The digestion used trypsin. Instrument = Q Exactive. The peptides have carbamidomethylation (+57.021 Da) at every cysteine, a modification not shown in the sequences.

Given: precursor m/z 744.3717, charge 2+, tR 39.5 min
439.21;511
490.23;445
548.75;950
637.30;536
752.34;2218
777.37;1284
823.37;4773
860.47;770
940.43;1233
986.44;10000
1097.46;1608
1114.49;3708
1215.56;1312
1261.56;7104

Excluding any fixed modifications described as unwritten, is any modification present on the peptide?
Yes, the peptide has formylation on S7.

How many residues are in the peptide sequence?
It has 12 residues.

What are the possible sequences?
LIFQYAS[+27.9949]FNNSR 85%; LIFQYASFNNS[+27.9949]R 5%
The fragments leave the site open.

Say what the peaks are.
y5 (637.30), y6 (752.34), y7 (823.37), y8 (986.44), y9 (1114.49), y10 (1261.56), y9-NH3 (1097.46), y9-H2O 2+ (548.75)

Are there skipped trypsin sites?
None present.

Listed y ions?
y5, y6, y7, y8, y9 and y10.

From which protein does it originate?
Photosystem II protein D1 (psbA, P83755), residues 258 to 269.